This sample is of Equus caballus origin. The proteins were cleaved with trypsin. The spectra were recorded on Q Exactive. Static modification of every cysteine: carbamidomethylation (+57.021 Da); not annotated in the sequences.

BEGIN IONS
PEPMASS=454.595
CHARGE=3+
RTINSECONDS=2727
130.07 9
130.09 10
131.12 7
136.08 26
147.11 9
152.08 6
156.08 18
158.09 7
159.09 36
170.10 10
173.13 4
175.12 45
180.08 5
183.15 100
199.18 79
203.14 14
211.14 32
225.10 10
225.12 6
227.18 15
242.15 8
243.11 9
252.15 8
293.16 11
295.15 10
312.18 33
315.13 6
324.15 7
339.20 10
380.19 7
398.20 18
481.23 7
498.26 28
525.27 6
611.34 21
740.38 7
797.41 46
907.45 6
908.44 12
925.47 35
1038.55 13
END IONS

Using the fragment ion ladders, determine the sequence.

Since the precursor at m/z 454.595 has charge 3+, its neutral mass is 1360.763 Da.

The y-ion series, read from the C-terminus, with a start of 19.018 (water plus a proton):
y1 175.12: +156.10 = R
y2 312.18: +137.06 = H
y3 498.26: +186.08 = W
y4 611.34: +113.08 = L/I
y5 740.38: +129.04 = E
y6 797.41: +57.03 = G
y7 925.47: +128.06 = Q
y8 1038.55: +113.08 = L/I
From: last y ion; to: whole peptide (MH+); difference: 323.22 = a gap that this step does not resolve

These singly charged ions give only part of the sequence: (323.22 Da)LQGELWHR. Any L could be I.

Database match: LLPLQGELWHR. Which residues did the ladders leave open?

LLP accounts for the 323.22 gap (calc. 323.221).
The whole peptide comes to 1360.762 Da, against 1360.763 measured.

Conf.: 99%
Fragment annotation: 175.12 y1; 312.18 y2; 498.26 y3; 611.34 y4; 740.38 y5; 797.41 y6; 925.47 y7; 1038.55 y8; 227.18 b2; 158.09 y1-NH3; 295.15 y2-NH3; 481.23 y3-NH3; 907.45 y7-H2O; 908.44 y7-NH3; 199.18 a2; 183.15 int LP-CO; 211.14 int LP; 242.15 int LQ; 315.13 int QGE; 324.15 int WH; 339.20 int PLQ; 525.27 int PLQGE; 159.09 immonium W